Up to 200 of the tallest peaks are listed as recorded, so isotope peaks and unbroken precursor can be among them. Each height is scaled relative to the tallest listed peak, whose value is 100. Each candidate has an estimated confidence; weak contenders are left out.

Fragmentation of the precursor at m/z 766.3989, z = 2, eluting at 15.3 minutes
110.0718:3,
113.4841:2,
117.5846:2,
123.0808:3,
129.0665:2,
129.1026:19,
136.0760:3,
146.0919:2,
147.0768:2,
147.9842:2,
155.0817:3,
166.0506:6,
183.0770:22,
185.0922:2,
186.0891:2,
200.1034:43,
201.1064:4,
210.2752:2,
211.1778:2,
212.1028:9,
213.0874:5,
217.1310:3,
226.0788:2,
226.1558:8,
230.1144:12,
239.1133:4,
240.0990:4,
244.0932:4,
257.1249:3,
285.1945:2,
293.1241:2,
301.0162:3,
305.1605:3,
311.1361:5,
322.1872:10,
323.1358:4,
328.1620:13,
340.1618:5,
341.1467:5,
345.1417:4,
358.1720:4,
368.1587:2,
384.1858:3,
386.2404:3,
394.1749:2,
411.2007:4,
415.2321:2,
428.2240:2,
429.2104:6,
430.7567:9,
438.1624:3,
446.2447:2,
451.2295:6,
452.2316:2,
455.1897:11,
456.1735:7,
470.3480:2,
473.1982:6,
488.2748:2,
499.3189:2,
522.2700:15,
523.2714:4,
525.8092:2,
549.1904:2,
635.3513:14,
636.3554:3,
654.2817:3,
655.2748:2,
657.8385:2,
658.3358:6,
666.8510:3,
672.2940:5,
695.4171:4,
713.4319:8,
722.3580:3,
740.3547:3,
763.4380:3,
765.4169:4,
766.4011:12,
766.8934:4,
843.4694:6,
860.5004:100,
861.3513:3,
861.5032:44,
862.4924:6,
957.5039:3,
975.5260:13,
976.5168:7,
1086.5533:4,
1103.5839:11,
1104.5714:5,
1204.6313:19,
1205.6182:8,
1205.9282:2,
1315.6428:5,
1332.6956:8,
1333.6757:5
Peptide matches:
1. AQQTQDPKLAERF, 99%
Formula: C66H106N20O22
Calculated monoisotopic mass: 1530.7791 Da
Share of listed intensity explained: 72%
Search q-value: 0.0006
Taxon: Nitrospira moscoviensis
Precursor neutral mass: 1530.783 Da
Residues the ladder does not order: A1-Q2, R12-F13
Identified fragments: 183.0770 is b2-NH3+; 185.0922 is int. DP-CO; 200.1034 is b2+; 201.1064 is b2+ iso1; 212.1028 is int. QT-H2O; 213.0874 is int. DP; 226.1558 is int. PK; 230.1144 is int. QT; 244.0932 is int. QD; 257.1249 is int. QQ; 305.1605 is y2-NH3+; 311.1361 is b3-NH3+; 322.1872 is y2+; 328.1620 is b3+; 340.1618 is int. QQT-H2O; 341.1467 is int. QDP; 345.1417 is int. TQD; 358.1720 is int. QQT; 411.2007 is b4-H2O+; 429.2104 is b4+; 430.7567 is y7++; 451.2295 is y3+; 452.2316 is y3+ iso1; 473.1982 is int. QTQD; 522.2700 is y4+; 523.2714 is y4+ iso1; 635.3513 is y5+; 636.3554 is y5+ iso1; 654.2817 is b6-H2O+; 655.2748 is b6-NH3+; 657.8385 is y11-H2O++; 658.3358 is y11-NH3++; 666.8510 is y11++; 672.2940 is b6+; 695.4171 is int. PKLAER; 722.3580 is y12-NH3++; 763.4380 is y6+; 766.4011 is prec++; 843.4694 is y7-NH3+; 860.5004 is y7+; 861.5032 is y7+ iso1; 957.5039 is y8-H2O+; 975.5260 is y8+; 1086.5533 is y9-NH3+; 1103.5839 is y9+; 1204.6313 is y10+; 1332.6956 is y11+

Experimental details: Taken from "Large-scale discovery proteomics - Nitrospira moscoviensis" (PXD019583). The analysed material came from Nitrospira moscoviensis. Peptides were generated by digestion with chymotrypsin. For these measurements the instrument was Q Exactive.